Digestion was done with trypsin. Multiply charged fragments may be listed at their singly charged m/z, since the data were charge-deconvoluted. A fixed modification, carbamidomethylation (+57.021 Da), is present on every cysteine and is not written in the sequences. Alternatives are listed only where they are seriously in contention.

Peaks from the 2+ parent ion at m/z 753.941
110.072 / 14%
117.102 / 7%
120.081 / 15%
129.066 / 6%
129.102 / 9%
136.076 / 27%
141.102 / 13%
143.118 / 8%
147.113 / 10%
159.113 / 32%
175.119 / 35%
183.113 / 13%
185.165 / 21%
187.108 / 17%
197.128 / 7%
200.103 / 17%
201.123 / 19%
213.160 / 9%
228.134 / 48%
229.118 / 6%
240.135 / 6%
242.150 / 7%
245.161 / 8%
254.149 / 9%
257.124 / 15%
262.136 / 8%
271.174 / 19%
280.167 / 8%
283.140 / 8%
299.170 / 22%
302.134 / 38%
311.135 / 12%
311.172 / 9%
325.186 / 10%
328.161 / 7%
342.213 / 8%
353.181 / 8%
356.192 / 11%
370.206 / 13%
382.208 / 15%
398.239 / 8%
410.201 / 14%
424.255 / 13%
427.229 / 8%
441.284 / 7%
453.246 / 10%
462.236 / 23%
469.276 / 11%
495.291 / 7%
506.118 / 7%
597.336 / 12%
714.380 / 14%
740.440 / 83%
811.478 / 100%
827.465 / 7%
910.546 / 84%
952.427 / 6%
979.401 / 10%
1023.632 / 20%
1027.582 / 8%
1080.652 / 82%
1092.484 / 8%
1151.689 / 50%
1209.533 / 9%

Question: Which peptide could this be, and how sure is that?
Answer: GAVQAGLVAPAAAAALR (confidence 99%)

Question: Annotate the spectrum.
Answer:
y1: 175.12
y8: 740.44
y9: 811.48
y10: 910.55
y11: 1023.63
y12: 1080.65
y13: 1151.69
b2: 129.07
b3: 228.13
b4: 356.19
b5: 427.23
b7: 597.34
y2-NH3: 271.17
y3-NH3: 342.21
b5-NH3: 410.20
int(LV-CO): 185.17
int(QA): 200.10
int(LV): 213.16
int(APA): 240.14
int(AGL): 242.15
int(QAG): 257.12
int(AVQ): 299.17
int(APAA): 311.17
int(AVQA): 370.21
int(PAAAA): 382.21
int(PAAAAA): 453.25

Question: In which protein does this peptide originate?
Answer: Uncharacterized protein CG7065 isoform X1 (LOC118262423, A0A9R0CUE5, Spodoptera frugiperda), residues 811 to 827 (shared; other genes: 1).

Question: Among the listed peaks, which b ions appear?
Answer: b2, b3, b4, b5 and b7.

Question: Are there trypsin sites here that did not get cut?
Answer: Missed sites: 0.

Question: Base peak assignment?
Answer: That peak, m/z 811.478, is y9: the last 9 residues (APAAAAALR), charge 1+.